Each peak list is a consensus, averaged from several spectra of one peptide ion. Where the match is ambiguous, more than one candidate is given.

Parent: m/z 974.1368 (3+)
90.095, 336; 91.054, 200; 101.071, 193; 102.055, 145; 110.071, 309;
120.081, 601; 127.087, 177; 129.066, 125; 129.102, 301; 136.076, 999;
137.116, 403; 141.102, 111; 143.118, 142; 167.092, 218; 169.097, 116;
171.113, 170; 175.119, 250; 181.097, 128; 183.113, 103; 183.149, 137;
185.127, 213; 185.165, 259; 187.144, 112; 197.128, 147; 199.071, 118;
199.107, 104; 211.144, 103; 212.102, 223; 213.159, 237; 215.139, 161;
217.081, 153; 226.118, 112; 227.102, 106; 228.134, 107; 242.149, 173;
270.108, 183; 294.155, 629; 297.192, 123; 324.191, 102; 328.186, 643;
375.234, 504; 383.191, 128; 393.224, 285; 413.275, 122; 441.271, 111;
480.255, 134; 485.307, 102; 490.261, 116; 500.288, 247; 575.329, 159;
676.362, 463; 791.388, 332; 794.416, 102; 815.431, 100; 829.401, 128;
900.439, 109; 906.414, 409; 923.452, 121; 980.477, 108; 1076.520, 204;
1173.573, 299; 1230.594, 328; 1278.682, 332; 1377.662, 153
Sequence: VH[Carbamidomethyl]VSISNEGADTYLFGPGIDDSVDLSR
ID confidence: 60%
Could also be: [Carbamidomethyl]-VHVSISNEGADTYLFGPGIDDSVDLSR (35%)
The peaks do not settle the modification site.
Species: Escherichia coli
Peak identities (best match): 101.07 int. GA-CO, 102.06 immonium E, 110.07 immonium H, 120.08 immonium F, 129.07 int. GA, 136.08 immonium Y, 143.12 int. GI-CO, 171.11 int. GI, 175.12 y1, 199.07 int. DT-H2O, 212.10 int. GPG, 217.08 int. DT, 294.16 b2, 328.19 int. VDL, 375.23 y3, 383.19 int. PGID, 393.22 b3, 480.26 b4, 490.26 y4, 575.33 b5-H2O, 676.36 y6, 791.39 y7, 794.42 b7, 906.41 y8, 923.45 b8, 980.48 b9, 1076.52 y10, 1173.57 y11, 1230.59 y12, 1377.66 y13

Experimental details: Biological source: Escherichia coli. Fragmentation = HCD.